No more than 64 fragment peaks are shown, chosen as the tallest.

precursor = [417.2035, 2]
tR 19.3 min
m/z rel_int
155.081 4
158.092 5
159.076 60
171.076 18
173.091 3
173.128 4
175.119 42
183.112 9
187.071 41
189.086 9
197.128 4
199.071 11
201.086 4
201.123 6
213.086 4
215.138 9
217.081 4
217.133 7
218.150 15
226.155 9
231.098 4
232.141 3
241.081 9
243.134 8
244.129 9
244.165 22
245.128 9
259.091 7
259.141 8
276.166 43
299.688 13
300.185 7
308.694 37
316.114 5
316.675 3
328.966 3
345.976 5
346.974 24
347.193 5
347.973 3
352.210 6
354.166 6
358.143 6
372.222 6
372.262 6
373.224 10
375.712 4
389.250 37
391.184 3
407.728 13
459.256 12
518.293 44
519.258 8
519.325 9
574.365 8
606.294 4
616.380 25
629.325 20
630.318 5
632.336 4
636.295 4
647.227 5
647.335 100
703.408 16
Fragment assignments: 175.119 -> y1, 276.166 -> y2, 389.250 -> y3, 518.293 -> y4, 647.335 -> y5, 187.071 -> b2, 316.114 -> b3, 158.092 -> y1-NH3, 259.141 -> y2-NH3, 372.222 -> y3-NH3, 629.325 -> y5-H2O, 159.076 -> a2, 197.128 -> int. IT-H2O, 215.138 -> int. IT, 231.098 -> int. EE-CO, 241.081 -> int. EE-H2O, 243.134 -> int. EI, 259.091 -> int. EE
Rank 1: GEEEITR - 0.98
Modified residues: none; Elemental formula: C33H56N10O15; Monoisotopic mass: 832.3927 Da; Bonds covered: 5 of 6; From protein: DNA-directed RNA polymerase subunit beta (rpoB, O67762); Location: 930-936; Species: Aquifex aeolicus; Order taken from the database: G1-E2

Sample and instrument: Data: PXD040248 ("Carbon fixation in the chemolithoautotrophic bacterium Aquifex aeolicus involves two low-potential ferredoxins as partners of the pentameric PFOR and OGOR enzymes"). Source organism: Aquifex aeolicus. Sample conditions: strain: VF5; material: cells; medium: SME mineral medium with thiosulfate under H2/CO2; time: late exponential phase; extract: total protein extract (5% SDS), S-Trap digestion. Protein digestion was performed with trypsin. Fragmentation by HCD; spectra measured on Q Exactive.